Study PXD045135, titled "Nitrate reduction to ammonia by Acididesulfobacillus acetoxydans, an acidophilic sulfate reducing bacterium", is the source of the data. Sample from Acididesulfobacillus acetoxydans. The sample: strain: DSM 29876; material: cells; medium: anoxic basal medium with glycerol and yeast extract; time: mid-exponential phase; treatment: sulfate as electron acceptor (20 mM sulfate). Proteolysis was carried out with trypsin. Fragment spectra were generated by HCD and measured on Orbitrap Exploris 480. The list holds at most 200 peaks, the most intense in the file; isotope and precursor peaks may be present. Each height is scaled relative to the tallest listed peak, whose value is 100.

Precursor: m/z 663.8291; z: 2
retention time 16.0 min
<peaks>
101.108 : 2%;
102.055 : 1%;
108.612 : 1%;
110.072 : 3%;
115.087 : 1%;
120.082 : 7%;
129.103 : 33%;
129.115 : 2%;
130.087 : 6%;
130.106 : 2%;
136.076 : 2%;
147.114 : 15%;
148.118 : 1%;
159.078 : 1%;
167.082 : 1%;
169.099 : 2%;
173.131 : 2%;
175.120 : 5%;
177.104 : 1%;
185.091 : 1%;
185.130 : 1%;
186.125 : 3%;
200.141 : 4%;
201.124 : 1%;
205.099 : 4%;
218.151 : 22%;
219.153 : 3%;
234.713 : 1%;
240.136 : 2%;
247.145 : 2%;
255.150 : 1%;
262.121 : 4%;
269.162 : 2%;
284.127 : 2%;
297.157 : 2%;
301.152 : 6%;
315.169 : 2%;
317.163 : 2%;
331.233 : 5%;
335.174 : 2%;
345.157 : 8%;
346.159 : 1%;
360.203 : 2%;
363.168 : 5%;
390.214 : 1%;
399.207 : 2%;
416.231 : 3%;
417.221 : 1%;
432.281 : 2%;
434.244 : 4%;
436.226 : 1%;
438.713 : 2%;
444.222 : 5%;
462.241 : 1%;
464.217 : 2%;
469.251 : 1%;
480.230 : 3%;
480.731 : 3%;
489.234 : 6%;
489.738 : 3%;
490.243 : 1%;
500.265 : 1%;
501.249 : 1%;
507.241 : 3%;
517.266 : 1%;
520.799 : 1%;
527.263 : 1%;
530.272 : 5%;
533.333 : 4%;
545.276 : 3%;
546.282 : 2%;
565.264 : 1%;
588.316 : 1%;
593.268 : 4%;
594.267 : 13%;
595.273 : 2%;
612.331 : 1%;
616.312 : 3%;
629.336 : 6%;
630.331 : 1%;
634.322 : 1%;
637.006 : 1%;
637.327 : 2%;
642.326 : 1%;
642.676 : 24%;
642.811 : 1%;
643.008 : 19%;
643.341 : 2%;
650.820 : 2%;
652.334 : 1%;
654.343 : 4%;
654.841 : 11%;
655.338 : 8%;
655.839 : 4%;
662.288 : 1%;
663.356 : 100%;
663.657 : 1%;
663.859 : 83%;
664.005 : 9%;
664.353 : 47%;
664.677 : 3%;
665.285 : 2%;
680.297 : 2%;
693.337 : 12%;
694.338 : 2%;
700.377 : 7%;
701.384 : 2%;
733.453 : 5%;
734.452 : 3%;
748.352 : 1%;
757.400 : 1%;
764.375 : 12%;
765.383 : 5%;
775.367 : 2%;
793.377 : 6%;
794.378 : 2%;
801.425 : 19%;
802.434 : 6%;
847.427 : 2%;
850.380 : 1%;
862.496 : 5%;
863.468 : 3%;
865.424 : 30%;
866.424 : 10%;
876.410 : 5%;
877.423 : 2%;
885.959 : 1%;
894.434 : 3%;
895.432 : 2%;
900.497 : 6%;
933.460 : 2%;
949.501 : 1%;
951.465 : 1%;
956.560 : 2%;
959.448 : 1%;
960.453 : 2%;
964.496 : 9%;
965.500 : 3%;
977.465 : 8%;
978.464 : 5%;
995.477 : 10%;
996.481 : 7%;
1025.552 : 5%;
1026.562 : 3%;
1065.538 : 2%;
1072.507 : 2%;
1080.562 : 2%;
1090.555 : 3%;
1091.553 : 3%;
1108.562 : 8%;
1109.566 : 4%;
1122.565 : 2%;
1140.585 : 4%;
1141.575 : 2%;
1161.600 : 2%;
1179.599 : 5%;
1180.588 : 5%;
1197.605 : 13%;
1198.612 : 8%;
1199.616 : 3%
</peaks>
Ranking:
1) FGGTVTAVSM[+15.9949]GGAR [almost certain]
Formula: C55H91N17O19S
Monoisotopic mass: 1325.6398 Da
Error: +2.9 ppm
Matched intensity: 25%
From protein: Electron transfer flavoprotein subunit beta (DEACI_0459, A0A8S0X370)
Explained peaks:
* 865.424 = y9
* 801.425 = y9-CH4SO
* 594.267 = y6
* 693.337 = y7
* 764.375 = y8
* 866.424 = y9 13C
* 964.496 = y10
* 345.157 = b4-H2O
* 700.377 = y8-CH4SO
* 120.082 = immonium F
* 900.497 = y10-CH4SO
* 802.434 = y9-CH4SO 13C
* 530.272 = y6-CH4SO
* 765.383 = y8 13C
* 1179.599 = y13
* 363.168 = b4
* 175.120 = y1
* 444.222 = b5-H2O
* 434.244 = a5
* 205.099 = b2
* 262.121 = b3
* 616.312 = b7-H2O
* 965.500 = y10 13C
* 507.241 = y5
* 545.276 = b6-H2O
* 1161.600 = y13-H2O
* 335.174 = a4
* 360.203 = y4
* 595.273 = y6 13C
* 129.115 = immonium R
* 315.169 = int GGTV
* 694.338 = y7 13C
* 546.282 = b6-H2O 13C
* 847.427 = y9-H2O
* 1065.538 = y11
* 701.384 = y8-CH4SO 13C
* 1122.565 = y12
* 462.241 = b5
* 346.159 = b4-H2O 13C
* 634.322 = b7
* 177.104 = a2
Likely also present: KGDYESITTIAK/2 at m/z 663.35, with y1 147.114, b2 186.125, y2 218.151, b3 301.152, b4 464.217, y5 533.333, b6 680.297, y7 733.453, b7 793.377, y8 862.496, b9 995.477, b10 1108.562, y10 1140.585, y11 1197.605